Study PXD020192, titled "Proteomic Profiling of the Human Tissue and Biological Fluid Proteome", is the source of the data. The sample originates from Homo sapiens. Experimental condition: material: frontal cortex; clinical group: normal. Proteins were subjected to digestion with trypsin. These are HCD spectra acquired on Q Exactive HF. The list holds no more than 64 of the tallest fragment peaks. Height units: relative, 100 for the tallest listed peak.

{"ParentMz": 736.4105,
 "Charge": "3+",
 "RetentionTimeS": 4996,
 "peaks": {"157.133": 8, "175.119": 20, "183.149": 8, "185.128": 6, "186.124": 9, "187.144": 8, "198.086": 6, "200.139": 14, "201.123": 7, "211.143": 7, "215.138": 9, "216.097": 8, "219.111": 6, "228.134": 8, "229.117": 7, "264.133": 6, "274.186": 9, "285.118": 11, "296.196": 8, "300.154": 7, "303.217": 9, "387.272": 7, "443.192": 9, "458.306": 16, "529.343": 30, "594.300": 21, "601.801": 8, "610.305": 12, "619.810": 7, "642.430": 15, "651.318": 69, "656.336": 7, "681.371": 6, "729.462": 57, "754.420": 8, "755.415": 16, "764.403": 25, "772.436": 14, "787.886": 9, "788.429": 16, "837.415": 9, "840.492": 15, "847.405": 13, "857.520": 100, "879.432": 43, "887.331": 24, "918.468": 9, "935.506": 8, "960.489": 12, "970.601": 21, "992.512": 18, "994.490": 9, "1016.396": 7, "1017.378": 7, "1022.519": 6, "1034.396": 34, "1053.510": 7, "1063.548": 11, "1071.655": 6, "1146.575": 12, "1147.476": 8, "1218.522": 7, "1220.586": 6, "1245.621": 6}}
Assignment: [Carbamidomethyl]-QYKPVVYSNTIQSLAAIVR
Confidence: about even
Next best: QYK[Carbamidomethyl]PVVYSNTIQSLAAIVR (less likely)
The fragments leave the site open.
Observed mass: 2206.210 Da
Ions assigned (top candidate): 857.520 = y8 | 729.462 = y7 | 529.343 = y5 | 970.601 = y9 | 175.119 = y1 | 458.306 = y4 | 755.415 = b6-NH3 | 642.430 = y6 | 840.492 = y8-NH3 | 772.436 = b6 | 610.305 = b10-H2O++ | 274.186 = y2 | 918.468 = b7-NH3 | 215.138 = internal TI | 187.144 = internal TI-CO | 296.196 = internal PVV | 935.506 = b7 | 754.420 = b6-H2O | 216.097 = internal NT | 157.133 = internal LA-CO | 201.123 = internal SL | 656.336 = b5-NH3 | 387.272 = y3 | 1220.586 = b10-NH3 | 1071.655 = y10 | 1022.519 = b8 | 198.086 = internal NT-H2O | 185.128 = internal LA